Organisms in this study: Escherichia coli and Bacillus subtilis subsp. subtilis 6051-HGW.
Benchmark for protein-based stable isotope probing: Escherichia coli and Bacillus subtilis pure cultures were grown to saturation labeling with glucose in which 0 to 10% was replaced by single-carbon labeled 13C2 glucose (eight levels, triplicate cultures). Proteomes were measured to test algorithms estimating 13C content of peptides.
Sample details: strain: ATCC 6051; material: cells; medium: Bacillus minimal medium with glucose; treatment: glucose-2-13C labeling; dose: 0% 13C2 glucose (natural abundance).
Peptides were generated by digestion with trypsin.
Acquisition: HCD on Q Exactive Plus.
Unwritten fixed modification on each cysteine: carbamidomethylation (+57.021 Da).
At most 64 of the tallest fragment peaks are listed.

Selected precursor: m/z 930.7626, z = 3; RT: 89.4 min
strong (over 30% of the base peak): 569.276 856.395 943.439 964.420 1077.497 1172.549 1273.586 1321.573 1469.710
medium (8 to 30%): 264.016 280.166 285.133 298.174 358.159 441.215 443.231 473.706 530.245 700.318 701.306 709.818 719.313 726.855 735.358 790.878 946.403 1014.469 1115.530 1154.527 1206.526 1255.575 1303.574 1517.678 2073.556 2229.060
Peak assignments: {"y3": 441.215, "y5": 569.276, "y6": 700.318, "y8": 856.395, "y9": 943.439, "y10": 1014.469, "y11": 1115.530, "y12": 1172.549, "y13": 1273.586, "y15": 1469.710, "y15^2+": 735.358, "b2": 285.133, "b6": 719.313, "b9": 964.420, "b10": 1077.497, "b11": 1206.526, "b12": 1321.573, "b13^2+": 709.818, "b14": 1517.678, "y12-18": 1154.527, "y13-18": 1255.575, "y15-17^2+": 726.855, "b6-18": 701.306, "b9-18": 946.403, "b9-18^2+": 473.706, "b10-18^2+": 530.245, "b12-18": 1303.574, "internal PVT-18": 280.166, "internal PVT": 298.174, "internal IED": 358.159}
Rank 1: HFSSPYSGTIEDPVTGTASGVMGAYMK
Probability correct: 99%
Modifications: none | Precursor error: -0.6 ppm | Explained intensity: 93% | Backbone bonds with an ion: 16 of 26 | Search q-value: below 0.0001 | Residues whose order the peaks leave open: H1-F2, S3-Y6, S7-T9, G20-V21, G23-A24, Y25-K27